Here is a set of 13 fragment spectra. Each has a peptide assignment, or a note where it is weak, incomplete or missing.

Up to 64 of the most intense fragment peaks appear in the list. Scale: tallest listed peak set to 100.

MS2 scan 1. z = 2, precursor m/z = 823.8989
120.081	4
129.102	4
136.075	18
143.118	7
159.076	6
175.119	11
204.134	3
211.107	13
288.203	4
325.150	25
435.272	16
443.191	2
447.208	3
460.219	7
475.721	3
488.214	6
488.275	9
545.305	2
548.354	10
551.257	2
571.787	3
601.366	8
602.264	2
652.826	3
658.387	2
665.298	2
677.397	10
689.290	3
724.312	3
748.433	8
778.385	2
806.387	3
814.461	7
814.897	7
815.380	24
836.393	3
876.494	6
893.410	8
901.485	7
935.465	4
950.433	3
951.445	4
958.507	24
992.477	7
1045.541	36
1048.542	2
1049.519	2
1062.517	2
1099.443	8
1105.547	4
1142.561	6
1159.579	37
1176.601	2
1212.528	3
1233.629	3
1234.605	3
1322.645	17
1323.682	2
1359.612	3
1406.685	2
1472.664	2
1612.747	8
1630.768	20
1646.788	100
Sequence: LN[-17.0265]NYNSGSHEIFLR (65%); alternatively LNN[-17.0265]YNSGSHEIFLR (5%)
Annotation, taking the likeliest candidate: 120.081 [immonium F], 136.075 [immonium Y], 175.119 [y_1], 211.107 [b_2], 288.203 [y_2], 325.150 [b_3], 435.272 [y_3], 460.219 [a_4], 488.214 [b_4], 548.354 [y_4], 571.787 [y_10-NH3^2+], 602.264 [b_5], 652.826 [y_11-H2O^2+], 677.397 [y_5], 689.290 [b_6], 814.461 [y_6], 814.897 [precursor-H2O^2+], 815.380 [precursor-NH3^2+], 901.485 [y_7], 958.507 [y_8], 1045.541 [y_9], 1099.443 [b_10], 1142.561 [y_10-NH3], 1159.579 [y_10], 1212.528 [b_11], 1322.645 [y_11], 1359.612 [b_12], 1472.664 [b_13], 1646.788 [precursor]

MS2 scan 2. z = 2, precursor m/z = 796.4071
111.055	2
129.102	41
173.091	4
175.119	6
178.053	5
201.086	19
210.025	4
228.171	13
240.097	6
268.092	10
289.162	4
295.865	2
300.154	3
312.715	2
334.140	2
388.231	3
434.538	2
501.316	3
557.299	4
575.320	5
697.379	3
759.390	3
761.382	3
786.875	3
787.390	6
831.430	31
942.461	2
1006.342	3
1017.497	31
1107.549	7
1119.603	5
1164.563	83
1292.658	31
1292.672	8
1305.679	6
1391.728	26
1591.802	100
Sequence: EAVNYALQNKAD[+57.0215]AK (30%); alternatively EAVNYALQNK[+57.0215]ADAK (10%)
Annotation, taking the likeliest candidate: 129.102 [y_1-H2O], 173.091 [a_2], 201.086 [b_2], 300.154 [b_3], 761.382 [b_7], 831.430 [y_7], 1292.658 [y_11], 1391.728 [y_12], 1591.802 [precursor]

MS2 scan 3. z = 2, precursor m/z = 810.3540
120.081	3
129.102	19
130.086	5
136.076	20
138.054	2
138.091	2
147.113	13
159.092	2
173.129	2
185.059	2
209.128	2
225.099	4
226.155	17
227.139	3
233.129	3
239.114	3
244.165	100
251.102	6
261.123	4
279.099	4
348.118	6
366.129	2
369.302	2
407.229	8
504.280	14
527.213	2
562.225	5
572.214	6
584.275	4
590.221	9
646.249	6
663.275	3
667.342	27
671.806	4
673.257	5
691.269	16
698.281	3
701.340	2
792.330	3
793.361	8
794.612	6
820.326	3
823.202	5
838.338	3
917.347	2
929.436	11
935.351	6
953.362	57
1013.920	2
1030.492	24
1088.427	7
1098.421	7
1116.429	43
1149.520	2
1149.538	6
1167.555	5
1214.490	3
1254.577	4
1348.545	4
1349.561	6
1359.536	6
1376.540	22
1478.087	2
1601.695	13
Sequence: [+27.9949]-SYSSHTFDYPYPK (80%); alternatively SYS[+27.9949]SHTFDYPYPK (5%)
Annotation, taking the likeliest candidate: 120.081 [immonium F], 129.102 [y_1-H2O], 130.086 [y_1-NH3], 136.076 [immonium Y], 147.113 [y_1], 225.099 [internal SH], 226.155 [y_2-H2O], 227.139 [y_2-NH3], 233.129 [internal YP-CO], 239.114 [internal HT], 244.165 [y_2], 251.102 [a_2], 261.123 [internal YP], 279.099 [b_2], 348.118 [b_3-H2O], 366.129 [b_3], 407.229 [y_3], 504.280 [y_4], 527.213 [internal TFDY], 562.225 [a_5], 572.214 [b_5-H2O], 584.275 [y_9^2+], 590.221 [b_5], 663.275 [a_6], 667.342 [y_5], 673.257 [b_6-H2O], 691.269 [b_6], 820.326 [b_7-H2O], 838.338 [b_7], 929.436 [y_7], 935.351 [b_8-H2O], 953.362 [b_8], 1030.492 [y_8], 1088.427 [a_9], 1098.421 [b_9-H2O], 1116.429 [b_9], 1149.538 [y_9-H2O], 1167.555 [y_9], 1254.577 [y_10], 1348.545 [a_11], 1376.540 [b_11]

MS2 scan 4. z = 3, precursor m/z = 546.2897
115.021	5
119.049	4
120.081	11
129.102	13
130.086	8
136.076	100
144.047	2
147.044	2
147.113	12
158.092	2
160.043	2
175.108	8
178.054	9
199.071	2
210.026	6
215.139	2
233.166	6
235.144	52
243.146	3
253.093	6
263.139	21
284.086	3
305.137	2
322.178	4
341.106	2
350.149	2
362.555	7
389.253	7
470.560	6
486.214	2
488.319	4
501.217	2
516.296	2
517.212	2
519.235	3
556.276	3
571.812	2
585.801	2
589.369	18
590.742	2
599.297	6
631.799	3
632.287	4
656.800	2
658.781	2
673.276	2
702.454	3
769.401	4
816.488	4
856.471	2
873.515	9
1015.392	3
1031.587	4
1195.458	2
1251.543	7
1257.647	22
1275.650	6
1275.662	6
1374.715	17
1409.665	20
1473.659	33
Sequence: VYVS[+27.9949]EGTGNITVNKK (90%)
Mass error: +0.3 ppm
Order taken from the database: S4-E5, G6-T7, N13-K14
Annotation: 129.102 [y_1-H2O], 130.086 [y_1-NH3], 136.076 [immonium Y], 147.113 [y_1], 215.139 [internal IT], 235.144 [a_2], 243.146 [internal NK], 263.139 [b_2], 389.253 [y_3], 488.319 [y_4], 516.296 [y_10^2+], 571.812 [y_11-H2O^2+], 589.369 [y_5], 702.454 [y_6], 769.401 [y_14^2+], 816.488 [y_7], 873.515 [y_8], 1031.587 [y_10], 1257.647 [y_12-H2O], 1275.650 [y_12], 1374.715 [y_13]

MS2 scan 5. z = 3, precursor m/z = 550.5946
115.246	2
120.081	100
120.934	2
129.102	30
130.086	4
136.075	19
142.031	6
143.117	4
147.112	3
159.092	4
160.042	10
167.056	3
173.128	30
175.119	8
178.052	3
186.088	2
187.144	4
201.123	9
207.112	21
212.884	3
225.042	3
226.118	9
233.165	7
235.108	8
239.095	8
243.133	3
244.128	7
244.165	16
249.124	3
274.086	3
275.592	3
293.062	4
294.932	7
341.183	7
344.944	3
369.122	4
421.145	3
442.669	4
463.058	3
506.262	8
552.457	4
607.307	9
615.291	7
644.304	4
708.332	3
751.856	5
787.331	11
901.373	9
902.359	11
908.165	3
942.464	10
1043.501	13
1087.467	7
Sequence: FSEDKTSTFTFS[+27.9949]PK (90%)
Mass error: -0.1 ppm
Order taken from the database: E3-K5, S7-F9, F11-S12
Annotation: 120.081 [immonium F], 129.102 [y_1-H2O], 130.086 [y_1-NH3], 147.112 [y_1], 207.112 [a_2], 235.108 [b_2], 244.128 [internal DK], 244.165 [y_2], 249.124 [internal TF], 341.183 [y_3-H2O], 506.262 [y_4], 607.307 [y_5], 708.332 [b_6], 751.856 [y_13^2+], 942.464 [y_8], 1043.501 [y_9]

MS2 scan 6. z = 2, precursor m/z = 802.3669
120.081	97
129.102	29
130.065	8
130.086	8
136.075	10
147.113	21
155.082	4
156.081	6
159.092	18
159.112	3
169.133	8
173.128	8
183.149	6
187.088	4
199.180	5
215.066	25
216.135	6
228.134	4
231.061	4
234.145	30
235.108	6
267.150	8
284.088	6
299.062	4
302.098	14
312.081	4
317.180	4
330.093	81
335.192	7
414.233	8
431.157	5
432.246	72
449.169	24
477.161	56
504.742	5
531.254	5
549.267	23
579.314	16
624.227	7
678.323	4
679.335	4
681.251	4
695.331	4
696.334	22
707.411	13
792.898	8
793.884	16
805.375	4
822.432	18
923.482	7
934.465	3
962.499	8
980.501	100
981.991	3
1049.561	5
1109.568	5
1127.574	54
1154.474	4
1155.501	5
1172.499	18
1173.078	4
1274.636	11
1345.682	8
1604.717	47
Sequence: [+27.9949]-ADDFFGTDKFPTSK (90%)
Mass error: -0.6 ppm
Order taken from the database: A1-D2
Annotation: 120.081 [immonium F], 129.102 [y_1-H2O], 130.086 [y_1-NH3], 147.113 [y_1], 215.066 [b_2], 216.135 [y_2-H2O], 231.061 [internal DD], 234.145 [y_2], 302.098 [a_3], 312.081 [b_3-H2O], 317.180 [y_3-H2O], 330.093 [b_3], 335.192 [y_3], 414.233 [y_4-H2O], 432.246 [y_4], 449.169 [a_4], 477.161 [b_4], 579.314 [y_5], 624.227 [b_5], 681.251 [b_6], 695.331 [y_12^2+], 707.411 [y_6], 822.432 [y_7], 923.482 [y_8], 962.499 [y_9-H2O], 980.501 [y_9], 1109.568 [y_10-H2O], 1127.574 [y_10], 1154.474 [b_10-H2O], 1172.499 [b_10], 1274.636 [y_11]

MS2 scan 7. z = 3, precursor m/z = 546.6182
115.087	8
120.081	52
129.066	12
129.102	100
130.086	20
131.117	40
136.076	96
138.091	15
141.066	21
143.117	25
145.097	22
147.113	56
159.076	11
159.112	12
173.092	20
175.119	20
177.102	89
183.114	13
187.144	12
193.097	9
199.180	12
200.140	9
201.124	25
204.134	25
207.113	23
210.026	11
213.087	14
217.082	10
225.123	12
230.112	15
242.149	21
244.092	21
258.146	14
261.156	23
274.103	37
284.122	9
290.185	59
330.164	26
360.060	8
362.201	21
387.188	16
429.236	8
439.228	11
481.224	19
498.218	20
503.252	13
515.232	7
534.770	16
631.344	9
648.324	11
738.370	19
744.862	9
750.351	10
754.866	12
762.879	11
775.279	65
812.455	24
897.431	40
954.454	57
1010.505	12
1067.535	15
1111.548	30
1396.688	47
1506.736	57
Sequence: IQTDLISEKD[+57.0215]YQK (55%); alternatively IQTDLISEK[+57.0215]DYQK (15%)
Annotation, taking the likeliest candidate: 129.102 [y_1-H2O], 130.086 [y_1-NH3], 136.076 [immonium Y], 138.091 [y_2^2+], 147.113 [y_1], 225.123 [b_2-NH3], 242.149 [b_2], 258.146 [y_2-NH3], 330.164 [internal TDL], 429.236 [internal DLIS], 648.324 [y_10^2+], 738.370 [y_5], 762.879 [y_12^2+], 954.454 [y_7], 1067.535 [y_8], 1396.688 [y_11], 1506.736 [y_12-H2O]

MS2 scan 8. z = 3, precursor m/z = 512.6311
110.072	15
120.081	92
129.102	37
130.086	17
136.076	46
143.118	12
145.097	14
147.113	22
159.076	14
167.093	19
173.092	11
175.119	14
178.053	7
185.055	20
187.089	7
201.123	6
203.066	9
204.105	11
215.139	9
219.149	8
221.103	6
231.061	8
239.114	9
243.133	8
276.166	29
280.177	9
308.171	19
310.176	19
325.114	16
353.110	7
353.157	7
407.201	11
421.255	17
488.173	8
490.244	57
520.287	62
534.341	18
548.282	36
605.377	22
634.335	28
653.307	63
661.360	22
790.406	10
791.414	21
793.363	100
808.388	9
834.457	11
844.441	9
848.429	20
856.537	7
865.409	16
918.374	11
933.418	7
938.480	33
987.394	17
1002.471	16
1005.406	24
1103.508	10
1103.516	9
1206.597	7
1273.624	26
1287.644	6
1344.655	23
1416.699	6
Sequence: [+57.0215]-HILIAPTVSESALK (55%); alternatively H[+57.0215]ILIAPTVSESALK (20%)
Annotation, taking the likeliest candidate: 110.072 [immonium H], 129.102 [y_1-H2O], 130.086 [y_1-NH3], 147.113 [y_1], 167.093 [a_1], 201.123 [y_4-NH3^2+], 280.177 [a_2], 308.171 [b_2], 421.255 [b_3], 534.341 [b_4], 605.377 [b_5], 634.335 [y_6], 834.457 [y_8]

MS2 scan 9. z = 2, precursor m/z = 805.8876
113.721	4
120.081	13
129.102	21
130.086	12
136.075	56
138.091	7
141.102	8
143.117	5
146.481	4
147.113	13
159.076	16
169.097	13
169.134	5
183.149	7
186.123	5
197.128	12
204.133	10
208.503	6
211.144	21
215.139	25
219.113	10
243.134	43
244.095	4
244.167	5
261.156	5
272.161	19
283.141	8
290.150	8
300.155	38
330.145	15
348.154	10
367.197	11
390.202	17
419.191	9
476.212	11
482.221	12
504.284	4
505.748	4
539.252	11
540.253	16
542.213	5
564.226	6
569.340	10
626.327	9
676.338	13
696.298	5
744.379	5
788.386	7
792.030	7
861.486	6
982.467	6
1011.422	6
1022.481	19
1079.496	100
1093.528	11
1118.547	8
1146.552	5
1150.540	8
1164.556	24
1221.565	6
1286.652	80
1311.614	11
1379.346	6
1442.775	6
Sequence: IEFAAPD[+57.0215]NTIDYGK (55%); alternatively IEFAAPDNTID[+57.0215]YGK (10%)
Annotation, taking the likeliest candidate: 120.081 [immonium F], 129.102 [y_1-H2O], 130.086 [y_1-NH3], 136.075 [immonium Y], 147.113 [y_1], 186.123 [y_2-H2O], 204.133 [y_2], 215.139 [a_2], 243.134 [b_2], 290.150 [internal FAA], 330.145 [internal EFA-H2O], 348.154 [internal EFA], 367.197 [y_3], 390.202 [b_3], 419.191 [internal EFAA], 482.221 [y_4], 540.253 [y_9^2+], 1079.496 [y_9], 1150.540 [y_10], 1221.565 [y_11]

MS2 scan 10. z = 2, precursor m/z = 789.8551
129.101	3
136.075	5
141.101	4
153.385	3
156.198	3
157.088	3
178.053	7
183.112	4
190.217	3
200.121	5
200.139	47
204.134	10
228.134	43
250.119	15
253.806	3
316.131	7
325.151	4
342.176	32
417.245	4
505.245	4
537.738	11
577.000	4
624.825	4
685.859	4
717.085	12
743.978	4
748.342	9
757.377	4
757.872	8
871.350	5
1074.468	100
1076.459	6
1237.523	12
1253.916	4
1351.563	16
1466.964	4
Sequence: not identified

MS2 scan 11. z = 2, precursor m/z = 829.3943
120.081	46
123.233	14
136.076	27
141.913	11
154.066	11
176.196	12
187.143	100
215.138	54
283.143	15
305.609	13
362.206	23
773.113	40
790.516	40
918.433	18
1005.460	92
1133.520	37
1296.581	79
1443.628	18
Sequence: TIFYQSTENGS[+27.9949]INR (25%); alternatively TIFYQST[+27.9949]ENGSINR (10%)
Annotation, taking the likeliest candidate: 120.081 [immonium F], 136.076 [immonium Y], 187.143 [a_2], 215.138 [b_2], 362.206 [b_3], 918.433 [y_8], 1005.460 [y_9], 1133.520 [y_10], 1296.581 [y_11], 1443.628 [y_12]

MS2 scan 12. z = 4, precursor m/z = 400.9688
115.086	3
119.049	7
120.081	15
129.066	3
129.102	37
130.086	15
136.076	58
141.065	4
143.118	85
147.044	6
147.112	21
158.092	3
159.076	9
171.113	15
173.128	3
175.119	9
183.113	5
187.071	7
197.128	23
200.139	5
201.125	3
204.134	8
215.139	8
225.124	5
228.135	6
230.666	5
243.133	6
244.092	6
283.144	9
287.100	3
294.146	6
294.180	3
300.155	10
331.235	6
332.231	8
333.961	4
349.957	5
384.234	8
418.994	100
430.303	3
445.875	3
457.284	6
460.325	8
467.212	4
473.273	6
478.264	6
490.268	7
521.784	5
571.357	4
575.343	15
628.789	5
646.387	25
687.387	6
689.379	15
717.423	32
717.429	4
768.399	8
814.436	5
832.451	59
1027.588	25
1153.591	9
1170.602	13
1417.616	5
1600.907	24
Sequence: GIELENIDAADKK[+57.0215]K (70%)
Annotation: 129.102 [y_1-H2O], 130.086 [y_1-NH3], 143.118 [a_2], 147.112 [y_1], 171.113 [b_2], 230.666 [y_3^2+], 300.155 [b_3], 332.231 [y_2], 460.325 [y_3], 473.273 [y_8^2+], 521.784 [y_9-NH3^2+], 646.387 [y_5], 717.423 [y_6], 814.436 [y_7-H2O], 832.451 [y_7], 1170.602 [y_10-H2O]

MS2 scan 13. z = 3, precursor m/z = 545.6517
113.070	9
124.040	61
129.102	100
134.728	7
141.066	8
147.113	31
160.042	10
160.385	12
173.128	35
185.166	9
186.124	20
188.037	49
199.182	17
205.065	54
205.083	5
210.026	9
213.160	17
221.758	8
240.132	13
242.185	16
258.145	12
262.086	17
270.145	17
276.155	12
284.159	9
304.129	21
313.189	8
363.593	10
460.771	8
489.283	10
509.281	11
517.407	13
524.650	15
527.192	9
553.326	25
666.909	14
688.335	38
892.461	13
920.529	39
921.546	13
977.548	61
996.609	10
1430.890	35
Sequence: GM[+15.9949]VIIKPGSVKPH[+57.0215]AK (35%)
Annotation: 129.102 [y_1-H2O], 141.066 [b_2-CH4SO], 147.113 [y_1], 205.065 [b_2], 240.132 [b_3-CH4SO], 304.129 [b_3], 489.283 [y_9^2+], 509.281 [y_4], 553.326 [y_10^2+], 977.548 [y_9], 1430.890 [y_13]

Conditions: This one is from Flavobacterium johnsoniae. Digestion protease: trypsin. Instrument used: Q Exactive Plus. Note that fragments of known charge are reported as if singly charged.